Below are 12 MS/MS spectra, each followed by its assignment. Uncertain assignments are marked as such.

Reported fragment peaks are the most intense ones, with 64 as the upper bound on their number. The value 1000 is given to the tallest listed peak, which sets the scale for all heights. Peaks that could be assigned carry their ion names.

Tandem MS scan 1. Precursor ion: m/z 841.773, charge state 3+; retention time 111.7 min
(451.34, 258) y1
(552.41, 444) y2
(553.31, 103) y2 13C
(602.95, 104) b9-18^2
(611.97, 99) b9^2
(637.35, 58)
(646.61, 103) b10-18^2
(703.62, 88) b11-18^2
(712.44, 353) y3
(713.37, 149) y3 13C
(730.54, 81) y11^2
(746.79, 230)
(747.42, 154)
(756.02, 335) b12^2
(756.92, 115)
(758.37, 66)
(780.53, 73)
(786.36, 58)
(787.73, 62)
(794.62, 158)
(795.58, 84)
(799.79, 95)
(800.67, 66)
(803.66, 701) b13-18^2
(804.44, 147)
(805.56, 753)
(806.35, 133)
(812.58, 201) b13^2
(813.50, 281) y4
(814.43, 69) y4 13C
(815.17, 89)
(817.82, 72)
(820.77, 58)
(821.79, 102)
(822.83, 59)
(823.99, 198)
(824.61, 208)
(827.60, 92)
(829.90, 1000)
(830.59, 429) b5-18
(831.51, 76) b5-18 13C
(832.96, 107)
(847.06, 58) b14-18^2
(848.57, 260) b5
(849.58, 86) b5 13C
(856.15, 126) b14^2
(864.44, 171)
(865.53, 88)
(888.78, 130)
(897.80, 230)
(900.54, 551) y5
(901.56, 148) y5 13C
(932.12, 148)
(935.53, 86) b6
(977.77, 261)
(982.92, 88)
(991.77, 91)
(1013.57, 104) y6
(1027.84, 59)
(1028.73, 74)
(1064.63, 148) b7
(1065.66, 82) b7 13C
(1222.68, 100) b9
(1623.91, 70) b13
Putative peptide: (tmtpro)-LSETISEGTSNSLSTC(cam)TK(tmtpro)
Conf.: 98%
Competing matches: none
Theoretical neutral mass: 2522.3031 Da
Share of listed intensity explained: 51%
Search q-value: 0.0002
From protein: Ankyrin repeat domain-containing protein 17 (ANKRD17, O75179)
Observed mass: 2522.297 Da
Order not fixed by the main ion series: L1-I5, G8-T9, S10-S12

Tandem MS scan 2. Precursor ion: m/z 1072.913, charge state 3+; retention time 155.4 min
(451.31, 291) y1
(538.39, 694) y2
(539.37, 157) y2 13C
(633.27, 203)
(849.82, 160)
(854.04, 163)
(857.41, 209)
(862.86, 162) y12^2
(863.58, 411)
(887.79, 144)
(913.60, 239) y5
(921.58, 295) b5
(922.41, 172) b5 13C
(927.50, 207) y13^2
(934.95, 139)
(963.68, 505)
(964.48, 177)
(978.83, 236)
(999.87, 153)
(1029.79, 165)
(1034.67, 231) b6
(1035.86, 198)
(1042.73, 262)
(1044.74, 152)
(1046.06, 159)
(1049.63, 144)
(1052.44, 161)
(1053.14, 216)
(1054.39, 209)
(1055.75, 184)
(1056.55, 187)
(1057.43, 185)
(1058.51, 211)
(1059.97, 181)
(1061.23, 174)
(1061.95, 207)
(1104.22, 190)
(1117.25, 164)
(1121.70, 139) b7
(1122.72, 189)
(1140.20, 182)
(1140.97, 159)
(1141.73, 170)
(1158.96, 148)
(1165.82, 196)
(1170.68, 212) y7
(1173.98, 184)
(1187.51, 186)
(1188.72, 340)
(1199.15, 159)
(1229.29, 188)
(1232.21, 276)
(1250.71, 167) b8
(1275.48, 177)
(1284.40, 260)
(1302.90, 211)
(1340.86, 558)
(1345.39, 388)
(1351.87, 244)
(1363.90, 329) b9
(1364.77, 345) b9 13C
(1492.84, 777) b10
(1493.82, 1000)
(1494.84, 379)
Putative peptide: (tmtpro)-IFEQVLSELEPLC(cam)LAEQDFISK(tmtpro)
Conf.: 90%
Competing matches: none
Theoretical neutral mass: 3215.7285 Da
Share of listed intensity explained: 28%
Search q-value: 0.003
From protein: Exocyst complex component 1 (EXOC1, Q9NV70)
Observed mass: 3215.717 Da
Order not fixed by the main ion series: I1-V5, P11-A15, E16-Q17, D18-I20

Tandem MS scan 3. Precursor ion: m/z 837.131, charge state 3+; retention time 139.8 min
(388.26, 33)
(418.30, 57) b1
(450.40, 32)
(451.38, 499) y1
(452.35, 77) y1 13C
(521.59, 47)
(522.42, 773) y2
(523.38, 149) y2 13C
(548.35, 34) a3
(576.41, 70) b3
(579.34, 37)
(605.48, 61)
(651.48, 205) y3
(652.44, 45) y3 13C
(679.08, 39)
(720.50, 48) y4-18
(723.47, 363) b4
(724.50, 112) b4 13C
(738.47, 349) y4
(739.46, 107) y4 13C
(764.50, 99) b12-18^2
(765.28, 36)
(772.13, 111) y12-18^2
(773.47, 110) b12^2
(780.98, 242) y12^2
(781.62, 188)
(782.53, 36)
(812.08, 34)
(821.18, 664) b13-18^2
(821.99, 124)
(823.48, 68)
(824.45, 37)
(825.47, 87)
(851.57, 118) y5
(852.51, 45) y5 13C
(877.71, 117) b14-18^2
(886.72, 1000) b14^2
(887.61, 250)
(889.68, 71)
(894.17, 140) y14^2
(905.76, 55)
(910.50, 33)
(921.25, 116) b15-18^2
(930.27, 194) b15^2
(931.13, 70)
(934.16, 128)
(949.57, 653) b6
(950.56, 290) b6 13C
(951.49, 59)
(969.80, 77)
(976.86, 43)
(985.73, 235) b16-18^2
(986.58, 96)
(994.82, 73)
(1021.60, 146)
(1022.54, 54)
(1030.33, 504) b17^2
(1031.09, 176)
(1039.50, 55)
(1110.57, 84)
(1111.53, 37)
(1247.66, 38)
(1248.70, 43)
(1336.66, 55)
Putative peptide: (tmtpro)-LSAFPEPPEDGTLLSEAK(tmtpro)
Conf.: 99%
Competing matches: none
Theoretical neutral mass: 2508.3609 Da
Share of listed intensity explained: 75%
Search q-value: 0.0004
From protein: Centrosomal protein of 131 kDa (CEP131, Q9UPN4)
Observed mass: 2508.371 Da
Order not fixed by the main ion series: S2-A3, P5-E6, P7-T12

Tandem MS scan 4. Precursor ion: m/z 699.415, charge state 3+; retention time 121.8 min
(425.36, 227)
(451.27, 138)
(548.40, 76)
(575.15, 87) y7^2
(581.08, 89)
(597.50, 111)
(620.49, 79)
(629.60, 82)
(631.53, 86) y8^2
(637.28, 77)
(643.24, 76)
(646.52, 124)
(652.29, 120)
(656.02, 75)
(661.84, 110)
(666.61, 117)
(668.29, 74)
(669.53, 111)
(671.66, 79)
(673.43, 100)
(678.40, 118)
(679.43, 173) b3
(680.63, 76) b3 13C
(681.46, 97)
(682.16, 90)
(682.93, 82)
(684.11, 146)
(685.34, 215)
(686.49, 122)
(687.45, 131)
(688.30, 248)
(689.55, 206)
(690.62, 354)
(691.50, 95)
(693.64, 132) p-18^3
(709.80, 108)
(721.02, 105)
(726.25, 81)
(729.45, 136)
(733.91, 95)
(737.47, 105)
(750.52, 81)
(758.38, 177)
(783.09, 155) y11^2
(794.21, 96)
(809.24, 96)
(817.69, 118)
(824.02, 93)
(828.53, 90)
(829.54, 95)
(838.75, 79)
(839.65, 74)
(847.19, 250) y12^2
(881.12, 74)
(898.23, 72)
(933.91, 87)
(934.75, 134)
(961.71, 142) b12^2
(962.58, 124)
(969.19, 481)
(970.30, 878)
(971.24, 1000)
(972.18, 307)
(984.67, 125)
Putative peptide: (tmtpro)-VQFGVLSPDELK(tmtpro)R
Conf.: 75%
Competing matches: something unlisted, 25%
Observed mass: 2095.223 Da

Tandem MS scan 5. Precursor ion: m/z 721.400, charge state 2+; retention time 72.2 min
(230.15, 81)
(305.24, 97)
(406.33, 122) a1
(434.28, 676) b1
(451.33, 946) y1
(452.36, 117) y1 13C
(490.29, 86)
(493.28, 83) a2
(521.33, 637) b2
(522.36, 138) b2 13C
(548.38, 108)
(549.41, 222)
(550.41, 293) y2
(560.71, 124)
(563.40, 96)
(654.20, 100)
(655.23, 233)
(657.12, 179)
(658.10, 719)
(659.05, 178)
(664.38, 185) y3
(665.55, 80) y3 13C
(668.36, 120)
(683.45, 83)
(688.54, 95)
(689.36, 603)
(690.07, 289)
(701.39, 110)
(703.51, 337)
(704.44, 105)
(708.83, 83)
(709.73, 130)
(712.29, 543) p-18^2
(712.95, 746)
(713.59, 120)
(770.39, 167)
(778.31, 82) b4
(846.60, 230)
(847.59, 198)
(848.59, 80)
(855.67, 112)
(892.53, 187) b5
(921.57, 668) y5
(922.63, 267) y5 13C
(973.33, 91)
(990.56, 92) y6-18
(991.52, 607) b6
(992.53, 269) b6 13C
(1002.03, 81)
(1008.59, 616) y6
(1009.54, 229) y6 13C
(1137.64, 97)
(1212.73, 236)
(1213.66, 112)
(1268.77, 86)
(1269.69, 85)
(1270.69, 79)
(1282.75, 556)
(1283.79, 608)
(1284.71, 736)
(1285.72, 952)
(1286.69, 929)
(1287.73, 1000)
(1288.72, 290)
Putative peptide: (tmtpro)-ESPC(cam)NVK(tmtpro)
Conf.: 95%
Competing matches: none
Theoretical neutral mass: 1440.7892 Da
Share of listed intensity explained: 37%
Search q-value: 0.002
From protein: Protein FAM135A (FAM135A, Q9P2D6)
Observed mass: 1440.785 Da
Order not fixed by the main ion series: P3-C4

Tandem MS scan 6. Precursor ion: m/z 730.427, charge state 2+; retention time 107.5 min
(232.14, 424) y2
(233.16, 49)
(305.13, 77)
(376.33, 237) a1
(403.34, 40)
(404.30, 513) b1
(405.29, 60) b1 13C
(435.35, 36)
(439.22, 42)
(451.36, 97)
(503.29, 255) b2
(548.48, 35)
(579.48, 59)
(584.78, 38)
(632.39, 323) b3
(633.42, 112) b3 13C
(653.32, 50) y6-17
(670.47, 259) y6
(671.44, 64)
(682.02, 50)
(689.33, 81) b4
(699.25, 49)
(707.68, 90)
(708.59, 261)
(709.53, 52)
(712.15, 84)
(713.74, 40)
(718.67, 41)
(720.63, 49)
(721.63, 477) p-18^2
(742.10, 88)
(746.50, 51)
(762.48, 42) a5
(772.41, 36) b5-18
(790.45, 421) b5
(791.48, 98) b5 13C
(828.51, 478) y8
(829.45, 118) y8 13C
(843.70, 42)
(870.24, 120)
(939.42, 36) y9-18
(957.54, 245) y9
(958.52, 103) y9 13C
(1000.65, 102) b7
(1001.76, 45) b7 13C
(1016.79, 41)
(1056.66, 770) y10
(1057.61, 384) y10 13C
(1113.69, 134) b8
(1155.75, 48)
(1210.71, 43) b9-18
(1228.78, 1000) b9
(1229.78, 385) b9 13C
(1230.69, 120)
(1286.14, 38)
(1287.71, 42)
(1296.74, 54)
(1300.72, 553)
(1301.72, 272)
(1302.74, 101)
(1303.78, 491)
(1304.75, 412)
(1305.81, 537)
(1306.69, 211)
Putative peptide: (tmtpro)-VVEGTPLIDGR
Conf.: 99%
Competing matches: none
Theoretical neutral mass: 1458.8367 Da
Share of listed intensity explained: 62%
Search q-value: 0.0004
From protein: Delta(14)-sterol reductase LBR (LBR, Q14739)
Observed mass: 1458.839 Da
Order not fixed by the main ion series: P6-L7, G10-R11

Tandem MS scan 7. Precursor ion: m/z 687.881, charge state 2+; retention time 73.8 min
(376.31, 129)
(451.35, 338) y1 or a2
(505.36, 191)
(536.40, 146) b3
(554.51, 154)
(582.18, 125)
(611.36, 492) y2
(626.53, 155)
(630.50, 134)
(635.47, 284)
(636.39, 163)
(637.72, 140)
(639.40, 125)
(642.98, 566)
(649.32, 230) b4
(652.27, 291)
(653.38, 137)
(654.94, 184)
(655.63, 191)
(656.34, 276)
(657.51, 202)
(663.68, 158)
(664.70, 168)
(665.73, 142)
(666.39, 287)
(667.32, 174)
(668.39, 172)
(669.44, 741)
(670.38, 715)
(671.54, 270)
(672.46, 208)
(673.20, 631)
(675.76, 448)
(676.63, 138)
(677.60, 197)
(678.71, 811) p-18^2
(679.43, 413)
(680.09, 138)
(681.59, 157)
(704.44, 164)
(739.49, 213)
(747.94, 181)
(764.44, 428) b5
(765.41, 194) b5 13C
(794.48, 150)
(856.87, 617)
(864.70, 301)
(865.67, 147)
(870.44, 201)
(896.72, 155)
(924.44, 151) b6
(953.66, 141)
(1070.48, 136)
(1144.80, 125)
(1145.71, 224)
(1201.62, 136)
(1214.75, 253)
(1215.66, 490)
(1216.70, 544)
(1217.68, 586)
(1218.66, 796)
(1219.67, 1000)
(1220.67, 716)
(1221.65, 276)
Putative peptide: (tmtpro)-SSGIDC(cam)K(tmtpro)
Conf.: 90%
Competing matches: none
Theoretical neutral mass: 1373.7470 Da
Share of listed intensity explained: 15%
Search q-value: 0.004
From protein: E3 ubiquitin-protein ligase HERC2 (HERC2, O95714)
Observed mass: 1373.747 Da
Order not fixed by the main ion series: S1-G3

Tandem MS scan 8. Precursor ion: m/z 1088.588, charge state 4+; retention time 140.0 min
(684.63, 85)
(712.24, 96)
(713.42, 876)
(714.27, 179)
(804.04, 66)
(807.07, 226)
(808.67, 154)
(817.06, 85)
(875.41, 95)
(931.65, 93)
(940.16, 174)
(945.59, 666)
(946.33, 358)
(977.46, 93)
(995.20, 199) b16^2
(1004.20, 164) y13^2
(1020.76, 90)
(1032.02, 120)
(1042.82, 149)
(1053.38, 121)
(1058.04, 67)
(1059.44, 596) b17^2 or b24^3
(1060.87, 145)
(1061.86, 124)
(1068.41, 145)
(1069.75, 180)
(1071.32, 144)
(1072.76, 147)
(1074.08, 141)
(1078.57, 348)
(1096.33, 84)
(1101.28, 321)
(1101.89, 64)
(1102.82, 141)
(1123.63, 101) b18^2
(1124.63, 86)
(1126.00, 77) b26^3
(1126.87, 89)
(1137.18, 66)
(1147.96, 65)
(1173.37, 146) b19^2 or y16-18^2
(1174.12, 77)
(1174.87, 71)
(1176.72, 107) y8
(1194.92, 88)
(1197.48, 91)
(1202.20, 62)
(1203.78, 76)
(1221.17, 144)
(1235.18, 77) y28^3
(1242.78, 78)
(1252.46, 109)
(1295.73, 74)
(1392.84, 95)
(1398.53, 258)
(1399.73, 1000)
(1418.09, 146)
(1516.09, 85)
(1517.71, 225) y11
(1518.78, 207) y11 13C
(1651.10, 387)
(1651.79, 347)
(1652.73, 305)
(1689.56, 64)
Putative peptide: (tmtpro)-LSGSARPQELVGTFIQQEVGK(tmtpro)PEDEASGSFFK(tmtpro)
Conf.: 90%
Competing matches: none
Theoretical neutral mass: 4350.3318 Da
Share of listed intensity explained: 16%
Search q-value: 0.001
From protein: Protein transport protein Sec16A (SEC16A, O15027)
Observed mass: 4350.323 Da
Order not fixed by the main ion series: L1-S4, A5-Q16, Q17-E18, G20-K21, P22-D24, E25-A26, S27-K32

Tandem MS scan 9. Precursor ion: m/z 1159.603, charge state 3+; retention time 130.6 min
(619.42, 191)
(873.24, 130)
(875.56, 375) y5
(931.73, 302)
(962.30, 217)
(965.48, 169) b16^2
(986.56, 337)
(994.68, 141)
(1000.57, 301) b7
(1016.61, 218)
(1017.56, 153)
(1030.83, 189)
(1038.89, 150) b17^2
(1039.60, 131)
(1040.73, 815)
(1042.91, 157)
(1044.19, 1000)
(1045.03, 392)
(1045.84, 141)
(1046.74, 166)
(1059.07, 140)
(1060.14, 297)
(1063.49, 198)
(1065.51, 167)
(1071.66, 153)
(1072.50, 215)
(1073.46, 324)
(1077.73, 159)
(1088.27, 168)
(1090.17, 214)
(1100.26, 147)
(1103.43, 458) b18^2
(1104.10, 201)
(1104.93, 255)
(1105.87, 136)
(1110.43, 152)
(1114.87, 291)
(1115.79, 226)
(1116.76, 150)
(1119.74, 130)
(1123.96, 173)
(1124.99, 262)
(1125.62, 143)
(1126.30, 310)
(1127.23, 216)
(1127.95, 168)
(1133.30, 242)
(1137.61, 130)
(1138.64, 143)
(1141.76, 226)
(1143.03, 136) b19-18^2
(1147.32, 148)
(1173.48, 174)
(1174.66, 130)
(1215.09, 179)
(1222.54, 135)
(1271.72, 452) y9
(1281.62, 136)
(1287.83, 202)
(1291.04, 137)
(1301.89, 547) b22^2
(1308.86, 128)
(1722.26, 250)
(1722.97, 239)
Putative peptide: (tmtpro)-AVMSGIHPAEDTEGTEFEPEGLPEVVK(tmtpro)
Conf.: 90%
Competing matches: none
Theoretical neutral mass: 3475.7678 Da
Share of listed intensity explained: 17%
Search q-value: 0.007
From protein: Centromere protein F (CENPF, P49454)
Observed mass: 3475.787 Da
Order not fixed by the main ion series: A1-H7, P8-E16, P19-L22, P23-K27

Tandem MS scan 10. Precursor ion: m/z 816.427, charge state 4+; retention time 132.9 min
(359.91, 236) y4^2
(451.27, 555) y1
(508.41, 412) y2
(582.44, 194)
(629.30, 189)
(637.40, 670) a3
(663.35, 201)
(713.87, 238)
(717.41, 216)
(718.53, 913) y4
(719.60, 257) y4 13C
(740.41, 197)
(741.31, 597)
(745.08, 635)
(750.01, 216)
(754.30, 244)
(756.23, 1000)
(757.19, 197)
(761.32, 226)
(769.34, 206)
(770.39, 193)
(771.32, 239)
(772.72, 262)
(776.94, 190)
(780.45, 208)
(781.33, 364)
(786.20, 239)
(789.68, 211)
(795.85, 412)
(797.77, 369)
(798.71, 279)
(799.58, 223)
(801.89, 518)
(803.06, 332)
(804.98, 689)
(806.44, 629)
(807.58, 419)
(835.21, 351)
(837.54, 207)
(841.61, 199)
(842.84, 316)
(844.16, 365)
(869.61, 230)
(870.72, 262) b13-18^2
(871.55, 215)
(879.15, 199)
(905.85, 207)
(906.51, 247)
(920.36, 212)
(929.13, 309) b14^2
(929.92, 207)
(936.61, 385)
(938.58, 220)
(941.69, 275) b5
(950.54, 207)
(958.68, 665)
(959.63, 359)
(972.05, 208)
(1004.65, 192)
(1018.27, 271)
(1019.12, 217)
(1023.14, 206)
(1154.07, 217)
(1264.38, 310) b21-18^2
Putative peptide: (tmtpro)-IC(cam)SIYTQSGENSLVQEGSEASPIGK(tmtpro)
Conf.: 60%
Competing matches: something unlisted, 40%
Observed mass: 3261.679 Da

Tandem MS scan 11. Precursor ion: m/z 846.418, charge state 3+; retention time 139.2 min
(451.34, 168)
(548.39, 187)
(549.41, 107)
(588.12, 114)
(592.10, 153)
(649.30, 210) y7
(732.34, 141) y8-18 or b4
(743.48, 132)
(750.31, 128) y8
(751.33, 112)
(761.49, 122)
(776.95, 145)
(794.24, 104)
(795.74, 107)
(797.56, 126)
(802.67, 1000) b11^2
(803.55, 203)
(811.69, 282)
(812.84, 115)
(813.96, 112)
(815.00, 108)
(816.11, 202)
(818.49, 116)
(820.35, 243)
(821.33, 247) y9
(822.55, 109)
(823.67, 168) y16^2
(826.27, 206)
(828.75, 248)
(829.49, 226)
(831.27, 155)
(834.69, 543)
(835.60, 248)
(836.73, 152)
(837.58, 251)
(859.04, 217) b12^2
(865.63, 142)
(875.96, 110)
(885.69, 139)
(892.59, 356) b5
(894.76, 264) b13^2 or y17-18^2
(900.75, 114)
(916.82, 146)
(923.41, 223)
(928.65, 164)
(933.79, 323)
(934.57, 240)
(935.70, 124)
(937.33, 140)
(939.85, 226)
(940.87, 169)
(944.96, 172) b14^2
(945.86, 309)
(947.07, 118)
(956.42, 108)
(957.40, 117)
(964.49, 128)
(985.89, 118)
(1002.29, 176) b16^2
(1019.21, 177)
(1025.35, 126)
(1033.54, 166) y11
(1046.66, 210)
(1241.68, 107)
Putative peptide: (tmtpro)-AVAWC(cam)PWQSNVLATGGGTSDR
Conf.: 90%
Competing matches: none
Theoretical neutral mass: 2536.2453 Da
Share of listed intensity explained: 27%
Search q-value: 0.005
From protein: Cell division cycle protein 20 homolog (CDC20, Q12834)
Observed mass: 2536.232 Da
Order not fixed by the main ion series: A1-C5, P6-N10, G17-R21

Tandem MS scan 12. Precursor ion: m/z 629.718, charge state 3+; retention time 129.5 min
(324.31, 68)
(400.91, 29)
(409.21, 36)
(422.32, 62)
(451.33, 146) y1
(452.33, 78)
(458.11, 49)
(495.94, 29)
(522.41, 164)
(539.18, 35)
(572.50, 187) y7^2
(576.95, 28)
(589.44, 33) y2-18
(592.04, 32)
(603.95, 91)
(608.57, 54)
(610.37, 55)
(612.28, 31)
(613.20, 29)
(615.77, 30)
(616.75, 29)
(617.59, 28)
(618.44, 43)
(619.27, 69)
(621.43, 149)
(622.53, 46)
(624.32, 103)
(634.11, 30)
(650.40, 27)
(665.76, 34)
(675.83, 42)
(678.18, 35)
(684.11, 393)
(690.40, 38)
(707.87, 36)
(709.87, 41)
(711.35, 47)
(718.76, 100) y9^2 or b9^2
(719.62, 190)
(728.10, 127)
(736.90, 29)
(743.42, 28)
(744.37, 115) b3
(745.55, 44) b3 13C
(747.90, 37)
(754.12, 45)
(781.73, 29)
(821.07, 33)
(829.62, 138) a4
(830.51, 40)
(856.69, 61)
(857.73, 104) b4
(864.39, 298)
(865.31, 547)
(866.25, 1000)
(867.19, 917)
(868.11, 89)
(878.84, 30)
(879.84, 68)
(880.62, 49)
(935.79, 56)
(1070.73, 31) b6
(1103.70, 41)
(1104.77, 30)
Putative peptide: (tmtpro)-FYELVNPLRK(tmtpro)
Conf.: 90%
Competing matches: none
Theoretical neutral mass: 1886.1275 Da
Share of listed intensity explained: 13%
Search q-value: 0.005
From protein: Progesterone-induced-blocking factor 1 (PIBF1, Q8WXW3)
Observed mass: 1886.132 Da
Order not fixed by the main ion series: F1-E3, V5-N6, P7-R9

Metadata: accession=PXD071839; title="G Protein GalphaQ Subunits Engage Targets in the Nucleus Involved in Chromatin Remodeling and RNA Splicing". The sample was taken from Homo sapiens. Proximity labeling screen to identify signaling partners of the G protein alpha subunit Galphaq in HEK293A cells using TurboID fused to wild-type or constitutively active (Q209L) Galphaq, with a plasma membrane-targeted TurboID-CaaX as a non-specific control, each in triplicate. Biotinylated proteins were captured by streptavidin and quantified by TMT10plex multiplexed LC-MS/MS. Biotin labeling (500 µM, 1 h), streptavidin pulldown, on-bead trypsin digestion, TMT10plex labeling, high-pH reversed-phase fractionation into 8 fractions; nano-LC C18 on Orbitrap Fusion with multinotch SPS-MS3; Proteome Discoverer 2.4. Sample conditions: strain: HEK293A; material: cells; extract: streptavidin pulldown of biotinylated proteins; multiplexed conditions: Galphaq(Q209L)-TurboID, Galphaq(wild type)-TurboID, TurboID-CaaX control. Peptides were produced with trypsin as the protease. Mass spectrometer Orbitrap Fusion, fragmentation CID. MS2 resolution: low (0.5 m/z tolerance).